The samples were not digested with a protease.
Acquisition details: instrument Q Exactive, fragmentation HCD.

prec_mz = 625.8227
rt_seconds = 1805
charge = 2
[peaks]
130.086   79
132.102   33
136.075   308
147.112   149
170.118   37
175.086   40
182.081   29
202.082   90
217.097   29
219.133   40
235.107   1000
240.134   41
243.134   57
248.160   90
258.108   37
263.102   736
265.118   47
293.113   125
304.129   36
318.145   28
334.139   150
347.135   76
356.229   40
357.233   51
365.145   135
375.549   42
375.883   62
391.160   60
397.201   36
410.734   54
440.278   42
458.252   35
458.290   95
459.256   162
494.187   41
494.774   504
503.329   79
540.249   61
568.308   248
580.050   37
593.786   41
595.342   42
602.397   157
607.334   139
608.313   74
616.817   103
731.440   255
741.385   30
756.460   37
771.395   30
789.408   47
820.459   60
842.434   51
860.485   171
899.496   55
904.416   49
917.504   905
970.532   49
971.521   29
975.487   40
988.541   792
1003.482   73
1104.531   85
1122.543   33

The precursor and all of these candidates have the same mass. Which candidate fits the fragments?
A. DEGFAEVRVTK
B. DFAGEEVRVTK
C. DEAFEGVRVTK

B, sequence DFAGEEVRVTK.

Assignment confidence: 0.99
Interpreted peaks: 130.09 is y1-NH3; 147.11 is y1; 235.11 is a2; 248.16 is y2; 258.11 is int AGE; 263.10 is b2; 334.14 is b3; 391.16 is b4; 459.26 is y8²⁺; 494.77 is y9²⁺; 503.33 is y4; 568.31 is y10²⁺; 602.40 is y5; 616.82 is prec-H2O²⁺; 731.44 is y6; 860.49 is y7; 899.50 is y8-H2O; 904.42 is b8; 917.50 is y8; 970.53 is y9-H2O; 971.52 is y9-NH3; 975.49 is a9; 988.54 is y9; 1003.48 is b9; 1104.53 is b10